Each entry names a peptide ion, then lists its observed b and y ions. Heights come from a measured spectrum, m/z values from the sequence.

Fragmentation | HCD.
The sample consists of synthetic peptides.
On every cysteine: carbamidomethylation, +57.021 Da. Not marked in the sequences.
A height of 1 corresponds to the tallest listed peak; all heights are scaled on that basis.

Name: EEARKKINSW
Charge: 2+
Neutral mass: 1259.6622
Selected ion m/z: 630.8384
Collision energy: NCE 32
528.793/1.000 b9²⁺
501.796/0.590 y8²⁺
292.129/0.460 y2
742.421/0.440 b6
855.505/0.430 b7
485.277/0.400 b8²⁺
969.548/0.330 b8
205.097/0.230 y1
614.326/0.190 b5
566.317/0.150 y9²⁺
406.172/0.130 y3
1002.584/0.100 y8
775.446/0.090 y6
647.351/0.070 y5
1056.580/0.070 b9
259.092/0.060 b2

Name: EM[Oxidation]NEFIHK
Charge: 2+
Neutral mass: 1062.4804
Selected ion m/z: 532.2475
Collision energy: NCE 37
284.172/1.000 y2
544.324/0.440 y4
787.410/0.400 y6
147.113/0.360 y1
397.256/0.210 y3
673.367/0.190 y5
277.085/0.100 b2
394.208/0.030 y6²⁺
467.726/0.030 y7²⁺

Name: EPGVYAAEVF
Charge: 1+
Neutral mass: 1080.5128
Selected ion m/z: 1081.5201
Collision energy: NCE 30
688.330/1.000 b7
817.373/0.857 b8
546.256/0.571 b5
617.293/0.524 b6
383.193/0.476 b4
284.124/0.286 b3
916.441/0.238 b9

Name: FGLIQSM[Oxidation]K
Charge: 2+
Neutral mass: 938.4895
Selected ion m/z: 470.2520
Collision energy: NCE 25
622.323/1.000 y5
509.239/0.790 y4
792.428/0.770 y7
318.181/0.660 b3
205.097/0.600 b2
735.407/0.410 y6
381.180/0.360 y3
368.207/0.210 y6²⁺
431.265/0.100 b4
559.324/0.080 b5
147.113/0.070 y1
294.148/0.060 y2
311.665/0.050 y5²⁺
396.718/0.040 y7²⁺

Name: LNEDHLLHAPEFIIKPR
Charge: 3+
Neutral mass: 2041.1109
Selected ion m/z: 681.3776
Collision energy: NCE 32
999.599/1.000 y8
500.303/0.800 y8²⁺
513.351/0.500 y4
773.503/0.500 y6
486.749/0.460 b8²⁺
626.435/0.310 y5
1043.527/0.300 b9
835.431/0.270 b7
722.347/0.240 b6
228.134/0.230 b2
1070.636/0.230 y9
902.546/0.220 y7
522.267/0.210 b9²⁺
972.490/0.210 b8
400.267/0.200 y3
635.315/0.190 b11²⁺
272.172/0.160 y2
387.255/0.150 y6²⁺
907.999/0.150 y15²⁺
965.021/0.150 y16²⁺
535.821/0.140 y9²⁺
609.263/0.140 b5
785.964/0.140 y13²⁺
1207.695/0.130 y10
708.849/0.110 b12²⁺
604.351/0.100 y10²⁺
175.119/0.080 y1
843.478/0.080 y14²⁺
1320.779/0.060 y11
660.893/0.050 y11²⁺
765.391/0.040 b13²⁺
313.721/0.030 y5²⁺
357.177/0.030 b3
451.777/0.030 y7²⁺
472.204/0.020 b4
570.793/0.020 b10²⁺
1269.622/0.020 b11
1416.691/0.020 b12
1433.863/0.010 y12

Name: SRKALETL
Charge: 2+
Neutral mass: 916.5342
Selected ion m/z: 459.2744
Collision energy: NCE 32
685.399/1.000 b6
233.150/0.650 y2
393.727/0.390 b7²⁺
556.357/0.390 b5
132.102/0.380 y1
443.272/0.200 b4
786.447/0.180 b7
343.203/0.170 b6²⁺
244.140/0.100 b2
372.235/0.100 b3
278.682/0.060 b5²⁺

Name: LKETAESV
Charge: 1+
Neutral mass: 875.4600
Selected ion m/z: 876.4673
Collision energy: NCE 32
672.356/1.000 b6
543.314/0.690 b5
371.229/0.660 b3
759.388/0.600 b7
242.186/0.530 b2
472.277/0.370 b4
763.383/0.310 y7
205.118/0.170 y2
334.161/0.170 y3
506.246/0.160 y5
635.288/0.130 y6
118.086/0.050 y1
405.198/0.040 y4

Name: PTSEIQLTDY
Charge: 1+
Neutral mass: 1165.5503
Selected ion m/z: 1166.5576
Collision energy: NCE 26
656.325/1.000 b6
769.409/0.950 b7
528.266/0.620 b5
985.484/0.550 b9
415.182/0.520 b4
870.457/0.390 b8
639.298/0.380 y5
752.383/0.150 y6
968.457/0.050 y8
398.156/0.040 y3
511.240/0.040 y4
199.108/0.030 b2
286.140/0.030 b3
297.108/0.030 y2
881.425/0.010 y7

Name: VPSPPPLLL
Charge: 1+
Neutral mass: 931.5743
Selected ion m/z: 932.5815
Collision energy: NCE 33
649.428/1.000 y6
552.376/0.680 y5
455.323/0.090 y4
381.213/0.070 b4
736.460/0.050 y7
197.128/0.040 b2
801.487/0.040 b8
478.266/0.030 b5
245.186/0.020 y2
284.160/0.020 b3
688.403/0.020 b7
833.513/0.020 y8